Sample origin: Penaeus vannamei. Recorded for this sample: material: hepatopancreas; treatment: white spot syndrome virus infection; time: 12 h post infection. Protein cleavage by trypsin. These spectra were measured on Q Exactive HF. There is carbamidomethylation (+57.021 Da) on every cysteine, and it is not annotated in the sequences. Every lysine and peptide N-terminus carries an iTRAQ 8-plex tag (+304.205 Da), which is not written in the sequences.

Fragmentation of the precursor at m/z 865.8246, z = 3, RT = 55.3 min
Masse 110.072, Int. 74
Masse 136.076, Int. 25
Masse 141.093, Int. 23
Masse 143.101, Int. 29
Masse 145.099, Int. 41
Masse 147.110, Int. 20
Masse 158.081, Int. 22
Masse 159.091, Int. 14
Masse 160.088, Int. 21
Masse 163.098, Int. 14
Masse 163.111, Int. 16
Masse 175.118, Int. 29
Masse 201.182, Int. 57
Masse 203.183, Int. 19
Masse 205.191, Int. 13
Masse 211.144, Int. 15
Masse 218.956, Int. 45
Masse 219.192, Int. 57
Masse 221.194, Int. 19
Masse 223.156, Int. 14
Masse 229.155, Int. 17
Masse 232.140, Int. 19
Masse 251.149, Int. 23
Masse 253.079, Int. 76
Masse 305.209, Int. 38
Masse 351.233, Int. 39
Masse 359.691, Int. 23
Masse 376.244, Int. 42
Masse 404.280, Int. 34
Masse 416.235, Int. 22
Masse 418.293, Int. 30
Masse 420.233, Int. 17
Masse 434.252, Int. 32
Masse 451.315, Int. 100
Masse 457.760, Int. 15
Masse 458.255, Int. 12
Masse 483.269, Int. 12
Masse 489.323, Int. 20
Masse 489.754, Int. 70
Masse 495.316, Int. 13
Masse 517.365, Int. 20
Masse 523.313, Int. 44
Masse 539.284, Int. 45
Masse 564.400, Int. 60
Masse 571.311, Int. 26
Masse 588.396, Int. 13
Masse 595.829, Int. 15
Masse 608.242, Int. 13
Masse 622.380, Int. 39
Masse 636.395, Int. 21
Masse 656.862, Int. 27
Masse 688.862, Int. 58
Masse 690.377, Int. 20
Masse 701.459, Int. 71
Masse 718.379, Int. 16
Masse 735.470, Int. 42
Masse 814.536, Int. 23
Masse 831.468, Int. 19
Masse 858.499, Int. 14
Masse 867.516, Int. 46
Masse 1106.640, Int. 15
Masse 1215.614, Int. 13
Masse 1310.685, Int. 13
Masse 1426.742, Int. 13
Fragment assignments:
| m/z | ion |
|---|---|
| 451.315 | y1 +K |
| 564.400 | y2 +I |
| 701.459 | y3 +H |
| 351.233 | y3++ |
| 814.536 | y4 +I |
| 1106.640 | y6 +EY |
| 434.252 | b1 +E |
| 571.311 | b2 +H |
| 718.379 | b3 +F |
| 359.691 | b3++ |
| 831.468 | b4 +L |
| 416.235 | b4++ |
| 489.754 | b5++ +M[+15.9949] |
| 539.284 | b6++ +V |
| 595.829 | b7++ +L |
| 688.862 | b9++ +AD |
| 690.377 | a3 |
| 110.072 | Imm-H |
| 136.076 | Imm-Y |
| 305.209 | cleaved tag |
Potential peptides:
* EHFLM[+15.9949]VLADLEYIHIK: 99%
Modifications: oxidation on M5; Chemical formula: C107[13C]14H191N27[15N]2O31S; Theoretical neutral mass: 2594.4392 Da; Precursor error: +4.9 ppm; Intensity explained: 41%; Bonds covered: 13 of 15; Organism: Penaeus vannamei; Precursor neutral mass: 2594.452 Da